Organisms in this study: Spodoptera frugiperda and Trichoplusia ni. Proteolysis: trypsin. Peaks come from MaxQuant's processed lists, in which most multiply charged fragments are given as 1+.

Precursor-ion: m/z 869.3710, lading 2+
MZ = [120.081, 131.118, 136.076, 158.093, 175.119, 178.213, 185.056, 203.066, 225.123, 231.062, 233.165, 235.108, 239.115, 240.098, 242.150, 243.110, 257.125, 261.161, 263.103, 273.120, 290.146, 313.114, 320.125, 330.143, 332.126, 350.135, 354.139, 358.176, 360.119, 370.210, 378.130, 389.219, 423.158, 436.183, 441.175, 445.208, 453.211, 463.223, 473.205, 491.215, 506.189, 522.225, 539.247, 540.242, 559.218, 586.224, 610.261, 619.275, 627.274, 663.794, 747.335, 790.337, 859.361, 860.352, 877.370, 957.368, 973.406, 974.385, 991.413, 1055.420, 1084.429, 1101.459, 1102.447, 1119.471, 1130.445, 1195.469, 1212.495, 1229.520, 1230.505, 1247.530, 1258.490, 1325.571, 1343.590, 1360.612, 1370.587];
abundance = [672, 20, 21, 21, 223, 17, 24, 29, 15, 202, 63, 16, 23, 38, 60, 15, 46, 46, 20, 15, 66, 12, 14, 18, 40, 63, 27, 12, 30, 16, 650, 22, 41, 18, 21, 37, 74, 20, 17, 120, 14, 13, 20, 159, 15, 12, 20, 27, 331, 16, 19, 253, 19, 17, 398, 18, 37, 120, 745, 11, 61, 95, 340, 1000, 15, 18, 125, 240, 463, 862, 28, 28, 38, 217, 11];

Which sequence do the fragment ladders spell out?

Given a precursor m/z of 869.3710 and a charge of 2+, the neutral mass equals 1736.727 Da.

Start at 19.018 (water plus a proton) and follow the y series from the C-terminus:
y1 175.119: +156.101 = R
y2 290.146: +115.027 = D
y3 453.211: +163.065 = Y
y4 540.242: +87.031 = S
y5 627.274: +87.032 = S
y6 790.337: +163.063 = Y
y7 877.370: +87.033 = S
y8 991.413: +114.043 = N
y9 1119.471: +128.058 = Q
y10 1247.530: +128.059 = Q
y11 1360.612: +113.082 = L/I
Beyond the last y ion, up to the whole peptide (MH+): 377.12 = an unassigned stretch

b series (read from the N-terminus; start 1.007, a proton):
b2 231.062: +230.055 = possibly D + D
b3 378.130: +147.068 = F
b4 491.215: +113.085 = L/I
b5 619.275: +128.060 = Q
b6 747.335: +128.060 = Q

These singly charged ions give only part of the sequence: {230.055}FLQQNSYSSYDR. Leu and Ile weigh the same, so both are written L.

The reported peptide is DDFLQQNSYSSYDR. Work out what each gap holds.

230.055 = DD (calculated 230.054)
Peptide mass: 1736.728 Da (calculated).

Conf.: confident, 99%
Assigned peaks: 1119.471 y9; 1247.530 y10; 991.413 y8; 120.081 imm F; 378.130 b3; 1230.505 y10-17; 877.370 y7; 1102.447 y9-17; 627.274 y5; 790.337 y6; 1229.520 y10-18; 175.119 y1; 1360.612 y11; 231.062 b2; 540.242 y4; 974.385 y8-17; 491.215 b4; 1101.459 y9-18; 453.211 y3; 290.146 y2; 233.165 int. FL-28; 350.135 a3; 242.150 int. LQ; 257.125 int. QQ; 261.161 int. FL; 1343.590 y11-17; 973.406 y8-18; 360.119 b3-18; 203.066 a2; 619.275 b5; 389.219 int. FLQ; 136.076 imm Y; 158.093 y1-17; 463.223 a4; 263.103 int. DF; 747.335 b6; 859.361 y7-18; 436.183 y3-17; 330.143 int. QNS; 473.205 b4-18; 370.210 int. LQQ; 235.108 int. DF-28; 243.110 int. QN; 273.120 y2-17